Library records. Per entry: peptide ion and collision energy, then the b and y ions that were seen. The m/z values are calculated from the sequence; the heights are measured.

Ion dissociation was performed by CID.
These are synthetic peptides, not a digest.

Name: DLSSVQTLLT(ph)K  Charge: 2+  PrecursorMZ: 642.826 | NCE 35
229.1183  40% "b2"
316.1503  30% "b3"
328.1268  29% "y2"
392.2042  1% "y6^2"
403.1823  10% "b4"
441.2109  39% "y3"
485.2545  27% "y8^2"
502.2508  31% "b5"
528.7704  90% "y9^2"
554.2949  45% "y4"
585.3125  48% "y10^2"
630.3093  38% "b6"
655.3426  58% "y5"
731.3570  18% "b7"
783.4012  39% "y6"
844.4411  49% "b8"
882.4696  43% "y7"
957.5251  39% "b9"
969.5016  57% "y8"
1056.5337  100% "y9"
1138.5392  7% "b10"

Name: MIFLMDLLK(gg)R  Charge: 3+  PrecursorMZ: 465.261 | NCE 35
175.1190  7% "y1"
245.1318  13% "b2"
265.6741  3% "y3^2"
322.2161  9% "y4^2"
379.7296  3% "y5^2"
392.2002  2% "b3"
417.2568  15% "y2"
445.2498  9% "y6^2"
501.7919  5% "y7^2"
505.2843  4% "b4"
530.3409  10% "y3"
575.3260  100% "y8^2"
631.8681  19% "y9^2"
643.4250  2% "y4"
751.3517  6% "b6"
758.4519  3% "y5"
864.4358  4% "b7"
889.4924  2% "y6"

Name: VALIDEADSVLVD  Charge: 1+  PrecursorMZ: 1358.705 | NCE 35
512.3079  1% "b5"
641.3505  1% "b6"
712.3876  4% "b7"
827.4146  9% "b8"
914.4465  16% "b9"
962.4313  2% "y9"
1013.5150  57% "b10"
1126.5990  67% "b11"
1188.5994  2% "y11"
1225.6675  100% "b12"
1259.6366  8% "y12"

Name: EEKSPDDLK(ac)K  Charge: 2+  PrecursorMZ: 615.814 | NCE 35
259.0925  3% "b2"
317.2183  10% "y2"
387.1874  18% "b3"
430.3024  40% "y3"
457.7087  8% "b8^2"
474.2195  16% "b4"
486.7717  38% "y8^2"
542.7615  19% "b9^2"
545.3293  36% "y4"
551.2930  32% "y9^2"
571.2722  1% "b5"
660.3563  3% "y5"
686.2991  16% "b6"
757.4091  100% "y6"
801.3261  18% "b7"
844.4411  71% "y7"
914.4102  3% "b8"
972.5360  6% "y8"
1084.5157  23% "b9"
1101.5786  3% "y9"

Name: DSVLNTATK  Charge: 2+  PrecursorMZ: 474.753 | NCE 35
147.1128  2% "y1"
203.0663  10% "b2"
248.1605  5% "y2"
302.1347  19% "b3"
319.1976  3% "y3"
373.7240  18% "y7^2"
415.2187  16% "b4"
417.2400  2% "y8^2"
420.2453  10% "y4"
529.2617  3% "b5"
534.2882  41% "y5"
630.3093  4% "b6"
647.3723  100% "y6"
701.3464  3% "b7"
746.4407  30% "y7"
802.3941  2% "b8"

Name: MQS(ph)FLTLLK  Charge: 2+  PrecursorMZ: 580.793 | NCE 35
260.1064  57% "b2"
373.2809  22% "y3"
427.1047  16% "b3"
474.3286  58% "y4"
515.2726  34% "y8^2"
587.4127  21% "y5"
687.2572  6% "b5"
734.4811  49% "y6"
788.3049  2% "b6"
901.3889  100% "b7"
1014.4730  5% "b8"
1029.5381  2% "y8"

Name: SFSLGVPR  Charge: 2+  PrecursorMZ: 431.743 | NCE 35
175.1190  4% "y1"
235.1077  37% "b2"
272.1717  34% "y2"
314.6925  6% "y6^2"
322.1397  15% "b3"
371.2401  11% "y3"
388.2267  2% "y7^2"
428.2616  12% "y4"
492.2453  4% "b5"
541.3456  18% "y5"
591.3137  16% "b6"
628.3777  100% "y6"

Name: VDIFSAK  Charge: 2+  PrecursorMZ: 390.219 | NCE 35
147.1128  2% "y1"
215.1026  41% "b2"
283.1708  2% "y5^2"
305.1819  12% "y3"
475.2551  3% "b4"
565.3344  100% "y5"
680.3614  24% "y6"

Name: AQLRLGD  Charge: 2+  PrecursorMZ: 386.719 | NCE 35
134.0448  2% "y1"
191.0663  4% "y2"
200.1030  40% "b2"
304.1503  6% "y3"
313.1870  8% "b3"
320.2005  5% "b6^2"
351.2007  9% "y6^2"
460.2514  18% "y4"
469.2881  7% "b4"
573.3355  100% "y5"
582.3722  6% "b5"
639.3937  5% "b6"

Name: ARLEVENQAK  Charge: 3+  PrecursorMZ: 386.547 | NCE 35
147.1128  7% "y1"
218.1499  10% "y2"
228.1455  6% "b2"
230.6293  8% "y4^2"
235.6397  16% "b4^2"
285.1739  53% "b5^2"
295.1506  19% "y5^2"
341.2296  27% "b3"
344.6848  37% "y6^2"
346.2085  8% "y3"
349.6952  99% "b6^2"
406.7167  10% "b7^2"
460.2514  100% "y4"
465.7482  5% "y8^2"
470.2722  82% "b4"
506.2645  26% "b9^2"
569.3406  40% "b5"
589.2940  73% "y5"
688.3624  7% "y6"
698.3832  5% "b6"

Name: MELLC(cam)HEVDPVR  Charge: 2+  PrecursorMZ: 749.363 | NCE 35
261.0904  9% "b2"
274.1874  2% "y2"
371.2401  96% "y3"
374.1744  12% "b3"
392.6777  3% "b6^2"
426.2221  4% "y7^2"
486.2671  12% "y4"
487.2585  9% "b4"
506.7332  7% "b8^2"
562.7795  6% "y9^2"
564.2466  2% "b9^2"
585.3355  12% "y5"
612.7730  7% "b10^2"
619.3215  63% "y10^2"
647.2891  6% "b5"
662.3073  3% "b11^2"
683.8428  11% "y11^2"
714.3781  25% "y6"
784.3480  6% "b6"
851.4370  29% "y7"
913.3906  13% "b7"
1011.4677  34% "y8"
1012.4590  27% "b8"
1124.5518  10% "y9"
1127.4860  100% "b9"
1224.5387  1% "b10"
1237.6357  6% "y10"
1323.6072  12% "b11"

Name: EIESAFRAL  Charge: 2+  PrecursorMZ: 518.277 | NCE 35
203.1390  14% "y2"
243.1339  12% "b2"
332.6925  2% "y6^2"
359.2401  57% "y3"
372.1765  6% "b3"
397.2138  12% "y7^2"
417.2112  5% "b7^2"
452.7298  27% "b8^2"
453.7558  8% "y8^2"
459.2086  4% "b4"
506.3085  100% "y4"
530.2457  8% "b5"
577.3456  27% "y5"
664.3777  38% "y6"
677.3141  4% "b6"
793.4203  30% "y7"
833.4152  10% "b7"
904.4523  9% "b8"

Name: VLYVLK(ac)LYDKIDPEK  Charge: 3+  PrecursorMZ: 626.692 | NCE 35
213.1598  5% "b2"
373.2082  3% "y3"
376.2231  3% "b3"
422.7242  1% "y7^2"
475.2915  2% "b4"
488.2351  1% "y4"
504.2558  3% "y8^2"
560.7979  2% "y9^2"
588.3755  2% "b5"
601.3192  4% "y5"
645.8506  6% "y10^2"
702.3926  10% "y11^2"
729.4141  1% "y6"
751.9269  15% "y12^2"
753.4343  2% "b12^2"
833.4586  100% "y13^2"
871.5651  1% "b7"
890.0005  4% "y14^2"
1007.5044  1% "y8"